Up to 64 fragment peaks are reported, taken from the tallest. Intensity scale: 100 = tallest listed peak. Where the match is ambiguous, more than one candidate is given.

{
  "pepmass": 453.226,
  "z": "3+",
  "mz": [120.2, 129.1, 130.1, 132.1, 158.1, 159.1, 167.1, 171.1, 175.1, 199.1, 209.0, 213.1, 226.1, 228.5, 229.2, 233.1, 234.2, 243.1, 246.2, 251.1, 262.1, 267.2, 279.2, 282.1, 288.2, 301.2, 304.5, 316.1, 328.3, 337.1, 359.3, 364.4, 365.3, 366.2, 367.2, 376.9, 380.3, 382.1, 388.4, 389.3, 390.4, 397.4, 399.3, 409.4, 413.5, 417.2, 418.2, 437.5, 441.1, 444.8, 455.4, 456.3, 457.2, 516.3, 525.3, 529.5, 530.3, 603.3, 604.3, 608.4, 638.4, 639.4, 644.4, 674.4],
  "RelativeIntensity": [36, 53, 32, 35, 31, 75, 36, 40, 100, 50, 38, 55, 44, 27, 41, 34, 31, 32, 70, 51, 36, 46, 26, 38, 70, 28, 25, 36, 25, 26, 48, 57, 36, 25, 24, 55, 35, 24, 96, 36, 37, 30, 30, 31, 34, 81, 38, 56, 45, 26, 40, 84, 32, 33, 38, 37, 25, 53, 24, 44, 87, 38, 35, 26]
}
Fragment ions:
y1 175.1
b2 243.1
y2 246.2
y3 359.3
y7²⁺ 437.5
y8-H3PO4²⁺ 444.8
y4 456.3
y4 13C 457.2
Peptide: NQEIHLS(+79.97)PIAR
Reliability: high, 99%
Bonds covered: 6 of 10
Protein: Receptor-type tyrosine-protein phosphatase R (Ptprr, Q62132)
Residues: 265-275
Measured neutral mass: 1356.656 Da
Residues the ladder does not order: N1-Q2, E3-I4, H5-S7

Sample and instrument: Sample from Mus musculus. The data come from Orbitrap Fusion Lumos. MS2 resolution: low (0.5 m/z tolerance).